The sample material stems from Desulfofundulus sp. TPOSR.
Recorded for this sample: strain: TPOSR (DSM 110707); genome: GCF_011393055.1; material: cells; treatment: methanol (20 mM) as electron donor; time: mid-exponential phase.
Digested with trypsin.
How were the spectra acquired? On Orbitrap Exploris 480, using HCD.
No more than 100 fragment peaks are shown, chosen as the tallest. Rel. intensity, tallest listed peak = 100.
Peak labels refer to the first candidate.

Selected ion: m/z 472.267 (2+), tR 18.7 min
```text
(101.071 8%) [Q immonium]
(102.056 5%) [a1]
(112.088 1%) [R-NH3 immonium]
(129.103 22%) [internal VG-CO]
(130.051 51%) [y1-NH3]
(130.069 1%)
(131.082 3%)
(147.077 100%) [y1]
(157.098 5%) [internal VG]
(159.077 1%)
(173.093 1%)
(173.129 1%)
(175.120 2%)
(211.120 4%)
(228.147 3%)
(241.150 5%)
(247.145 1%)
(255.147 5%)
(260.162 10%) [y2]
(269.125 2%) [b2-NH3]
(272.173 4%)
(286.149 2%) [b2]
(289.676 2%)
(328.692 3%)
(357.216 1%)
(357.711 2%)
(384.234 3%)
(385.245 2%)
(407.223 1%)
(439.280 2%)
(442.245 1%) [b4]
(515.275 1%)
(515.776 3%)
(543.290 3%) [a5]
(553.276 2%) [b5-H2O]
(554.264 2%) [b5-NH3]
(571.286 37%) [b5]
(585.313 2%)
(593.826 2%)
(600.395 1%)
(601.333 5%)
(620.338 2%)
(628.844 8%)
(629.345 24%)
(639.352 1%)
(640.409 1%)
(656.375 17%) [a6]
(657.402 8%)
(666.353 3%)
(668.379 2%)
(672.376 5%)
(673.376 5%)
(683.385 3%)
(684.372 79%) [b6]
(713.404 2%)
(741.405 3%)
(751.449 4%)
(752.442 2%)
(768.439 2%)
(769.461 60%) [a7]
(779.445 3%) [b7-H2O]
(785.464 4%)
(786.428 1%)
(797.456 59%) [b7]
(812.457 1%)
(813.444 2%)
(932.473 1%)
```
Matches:
1. ERVGELIQ, probability 0.95
PTMs: none; Chemical formula: C40H70N12O14; Calculated mass: 942.5134 Da; Bond coverage: 5 of 7; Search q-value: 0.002; Cleavage: one end was not made by the enzyme